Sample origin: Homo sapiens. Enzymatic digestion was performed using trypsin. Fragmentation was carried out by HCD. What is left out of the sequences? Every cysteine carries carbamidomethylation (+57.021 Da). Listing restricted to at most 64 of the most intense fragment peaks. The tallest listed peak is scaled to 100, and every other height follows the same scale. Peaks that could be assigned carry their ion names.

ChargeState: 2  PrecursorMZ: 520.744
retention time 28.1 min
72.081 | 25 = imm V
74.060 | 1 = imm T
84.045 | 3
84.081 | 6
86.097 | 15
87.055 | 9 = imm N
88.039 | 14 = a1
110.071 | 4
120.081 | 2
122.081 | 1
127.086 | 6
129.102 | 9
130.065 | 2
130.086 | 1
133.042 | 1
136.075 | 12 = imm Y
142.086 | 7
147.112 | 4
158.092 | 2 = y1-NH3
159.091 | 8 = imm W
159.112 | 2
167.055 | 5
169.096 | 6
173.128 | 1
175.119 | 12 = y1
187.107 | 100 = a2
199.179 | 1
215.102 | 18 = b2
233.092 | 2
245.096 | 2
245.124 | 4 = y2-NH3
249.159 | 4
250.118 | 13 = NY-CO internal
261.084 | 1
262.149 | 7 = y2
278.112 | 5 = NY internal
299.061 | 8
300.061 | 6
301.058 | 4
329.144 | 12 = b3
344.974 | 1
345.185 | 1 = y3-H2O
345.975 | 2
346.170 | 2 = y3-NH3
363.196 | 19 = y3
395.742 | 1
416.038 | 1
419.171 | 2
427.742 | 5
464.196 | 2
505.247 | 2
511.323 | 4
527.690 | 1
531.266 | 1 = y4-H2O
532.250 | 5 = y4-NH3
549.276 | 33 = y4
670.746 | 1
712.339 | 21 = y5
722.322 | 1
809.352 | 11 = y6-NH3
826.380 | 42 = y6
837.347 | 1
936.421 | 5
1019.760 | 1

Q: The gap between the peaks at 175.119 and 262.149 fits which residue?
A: Gap: 87.030 | Match: serine (S) | Residue mass: 87.032

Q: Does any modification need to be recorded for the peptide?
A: No, nothing to report.

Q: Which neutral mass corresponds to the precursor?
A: 1039.473 Da; that is (m/z − 1.00728) times 2.

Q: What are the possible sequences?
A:
  DVNYWTSR [very strong, 99%]

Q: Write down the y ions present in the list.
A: y1, y2, y3, y4, y5 and y6.